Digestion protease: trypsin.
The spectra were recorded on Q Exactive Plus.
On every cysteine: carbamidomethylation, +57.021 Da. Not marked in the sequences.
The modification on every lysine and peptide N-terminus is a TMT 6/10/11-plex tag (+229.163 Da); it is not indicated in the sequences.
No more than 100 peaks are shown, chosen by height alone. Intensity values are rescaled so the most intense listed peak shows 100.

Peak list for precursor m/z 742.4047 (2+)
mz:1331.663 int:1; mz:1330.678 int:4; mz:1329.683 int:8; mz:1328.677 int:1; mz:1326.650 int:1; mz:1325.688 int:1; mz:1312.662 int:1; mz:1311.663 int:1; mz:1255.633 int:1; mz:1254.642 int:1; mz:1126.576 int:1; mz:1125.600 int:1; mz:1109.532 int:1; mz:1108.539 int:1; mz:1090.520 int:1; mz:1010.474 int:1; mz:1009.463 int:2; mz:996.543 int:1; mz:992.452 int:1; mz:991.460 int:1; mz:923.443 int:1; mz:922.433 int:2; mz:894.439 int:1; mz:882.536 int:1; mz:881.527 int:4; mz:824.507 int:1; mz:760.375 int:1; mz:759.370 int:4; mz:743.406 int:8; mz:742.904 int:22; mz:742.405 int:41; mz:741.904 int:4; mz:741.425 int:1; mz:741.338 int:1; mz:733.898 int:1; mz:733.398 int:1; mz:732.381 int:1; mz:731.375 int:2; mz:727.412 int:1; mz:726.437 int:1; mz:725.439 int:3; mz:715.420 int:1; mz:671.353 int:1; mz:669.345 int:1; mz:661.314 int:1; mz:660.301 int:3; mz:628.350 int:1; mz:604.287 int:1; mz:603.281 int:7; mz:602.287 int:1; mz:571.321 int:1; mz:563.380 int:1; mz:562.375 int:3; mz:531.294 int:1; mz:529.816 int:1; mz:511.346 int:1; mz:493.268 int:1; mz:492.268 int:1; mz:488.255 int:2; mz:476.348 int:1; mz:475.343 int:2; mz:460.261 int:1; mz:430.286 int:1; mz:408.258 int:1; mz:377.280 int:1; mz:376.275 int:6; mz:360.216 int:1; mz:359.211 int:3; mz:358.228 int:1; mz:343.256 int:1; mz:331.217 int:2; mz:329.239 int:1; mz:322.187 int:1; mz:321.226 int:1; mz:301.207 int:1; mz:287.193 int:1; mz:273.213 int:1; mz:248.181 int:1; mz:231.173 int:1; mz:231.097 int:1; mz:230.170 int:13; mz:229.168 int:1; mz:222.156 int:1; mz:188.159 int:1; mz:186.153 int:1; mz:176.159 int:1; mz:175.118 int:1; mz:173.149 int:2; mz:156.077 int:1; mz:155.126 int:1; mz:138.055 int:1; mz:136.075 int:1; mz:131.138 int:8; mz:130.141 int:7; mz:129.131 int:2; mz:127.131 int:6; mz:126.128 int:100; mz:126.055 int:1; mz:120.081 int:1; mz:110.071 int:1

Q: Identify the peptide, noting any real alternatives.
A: EEDGVYSVK
Probability correct: 0.99
Other possibilities: n/a

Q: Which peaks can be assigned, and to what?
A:
tag reporter: 126.13
precursor(2+): 742.41
precursor(2+)+i: 742.90
whole tag: 230.17
precursor(2+)+2i: 743.41
tag reporter: 131.14
tag reporter: 130.14
b3: 603.28
tag reporter: 127.13
y1: 376.28
y6: 881.53
b5: 759.37
y4: 725.44
b1: 359.21
y3: 562.38
b4: 660.30
a5: 731.38
tag reporter: 129.13
b6: 922.43
a1: 331.22
b2: 488.26
y2: 475.34
b7: 1009.46
precursor-18(2+): 733.40
y8: 1125.60
b3+i: 604.29
imm(Y): 136.08
y6+i: 882.54
a2: 460.26
whole tag+i: 231.17
b7-18: 991.46
b8: 1108.54
b5+i: 760.38
y1+i: 377.28
b8-18: 1090.52
b6+i: 923.44
b7+i: 1010.47
a6: 894.44
y4+i: 726.44
y3+i: 563.38
a5+i: 732.38
precursor-18(2+)+i: 733.90
y5: 824.51
y2+i: 476.35
b1+i: 360.22
b8+i: 1109.53

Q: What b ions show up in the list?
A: b1, b2, b3, b4, b5, b6, b7 and b8.